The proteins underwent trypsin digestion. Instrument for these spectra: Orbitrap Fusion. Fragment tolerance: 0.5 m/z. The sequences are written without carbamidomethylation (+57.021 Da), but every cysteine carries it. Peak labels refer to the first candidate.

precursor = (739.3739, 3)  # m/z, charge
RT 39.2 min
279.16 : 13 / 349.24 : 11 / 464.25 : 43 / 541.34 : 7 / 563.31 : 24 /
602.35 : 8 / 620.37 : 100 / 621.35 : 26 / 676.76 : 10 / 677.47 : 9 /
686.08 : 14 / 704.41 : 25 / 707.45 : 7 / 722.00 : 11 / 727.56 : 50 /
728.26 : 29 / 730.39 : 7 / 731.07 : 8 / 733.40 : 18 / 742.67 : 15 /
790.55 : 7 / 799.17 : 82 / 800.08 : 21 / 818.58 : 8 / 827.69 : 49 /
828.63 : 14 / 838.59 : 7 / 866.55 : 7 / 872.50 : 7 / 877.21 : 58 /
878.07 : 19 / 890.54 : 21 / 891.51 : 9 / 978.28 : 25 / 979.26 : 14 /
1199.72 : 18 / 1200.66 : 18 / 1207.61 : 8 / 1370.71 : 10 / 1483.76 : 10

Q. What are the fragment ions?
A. {"349.24": "y3", "464.25": "y4", "541.34": "b5", "563.31": "y5", "602.35": "y6-18", "620.37": "y6", "621.35": "y6 iso1", "686.08": "b12(2+)", "704.41": "b6", "733.40": "y7", "742.67": "b13(2+)", "799.17": "b14(2+)", "818.58": "b15-18(2+)", "827.69": "b15(2+)", "838.59": "y15(2+)", "872.50": "b8-18", "877.21": "b16(2+)", "890.54": "b8", "891.51": "b8 iso1", "978.28": "b18(2+)", "1207.61": "b11", "1370.71": "b12", "1483.76": "b13"}

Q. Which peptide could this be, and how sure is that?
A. QLADIYSVTTDYLLGVDSSR
Match probability: 99%

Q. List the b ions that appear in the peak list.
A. b5, b6, b8, b11, b12, b13, b14, b15, b16 and b18.

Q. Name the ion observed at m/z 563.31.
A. The ion y5 accounts for m/z 563.31: the last 5 residues (VDSSR), charge 1+.

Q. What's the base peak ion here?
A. The peak at m/z 620.37 is the ion y6, which here means the last 6 residues (GVDSSR), charge 1+.

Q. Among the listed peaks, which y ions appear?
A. y3, y4, y5, y6, y7 and y15.